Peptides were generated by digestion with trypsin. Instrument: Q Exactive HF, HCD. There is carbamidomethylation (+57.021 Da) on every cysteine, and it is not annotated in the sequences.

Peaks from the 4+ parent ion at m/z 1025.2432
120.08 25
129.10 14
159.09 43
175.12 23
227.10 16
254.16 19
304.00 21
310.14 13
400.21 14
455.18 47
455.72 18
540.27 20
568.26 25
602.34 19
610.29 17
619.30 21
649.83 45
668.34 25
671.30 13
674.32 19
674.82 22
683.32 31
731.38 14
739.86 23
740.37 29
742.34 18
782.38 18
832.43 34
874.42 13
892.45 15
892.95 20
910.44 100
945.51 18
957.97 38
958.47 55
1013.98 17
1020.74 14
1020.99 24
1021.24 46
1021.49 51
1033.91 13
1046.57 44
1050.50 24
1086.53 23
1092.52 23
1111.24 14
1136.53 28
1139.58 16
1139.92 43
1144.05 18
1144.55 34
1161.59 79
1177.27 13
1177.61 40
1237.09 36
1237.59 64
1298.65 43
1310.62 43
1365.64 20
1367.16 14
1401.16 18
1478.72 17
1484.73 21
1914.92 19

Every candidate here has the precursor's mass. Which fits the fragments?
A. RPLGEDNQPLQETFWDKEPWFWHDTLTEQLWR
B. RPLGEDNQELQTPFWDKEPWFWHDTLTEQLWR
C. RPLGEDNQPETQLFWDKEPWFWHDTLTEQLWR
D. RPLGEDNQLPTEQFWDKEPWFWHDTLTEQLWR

RPLGEDNQPETQLFWDKEPWFWHDTLTEQLWR (C). b and y ions matched to peaks: 24 for A, 24 for B, 29 for C and 24 for D.

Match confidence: firm, 99%
Peak identities: 120.08 F immonium; 159.09 W immonium; 175.12 y1; 227.10 PE internal; 254.16 b2; 455.72 b8++; 602.34 y4; 610.29 b11-H2O++; 619.30 b11++; 649.83 y10++; 668.34 b6; 674.32 b12-H2O++; 674.82 b12-NH3++; 683.32 b12++; 731.38 y5; 739.86 b13++; 740.37 b13++ M+1; 782.38 b7; 832.43 y6; 910.44 b8; 945.51 y7; 957.97 y14++; 958.47 y14++ M+1; 1020.74 parent-H2O++++; 1020.99 parent-NH3++++; 1021.24 parent-NH3++++ M+1; 1021.49 parent-NH3++++ M+2; 1086.53 y16++; 1092.52 b18++; 1136.53 b10; 1144.05 y17++; 1144.55 y17++ M+1; 1161.59 y9; 1237.09 y18++; 1237.59 b11; 1298.65 y10; 1310.62 y19++; 1365.64 b12; 1367.16 y20++; 1478.72 b13; 1484.73 y11; 1914.92 y14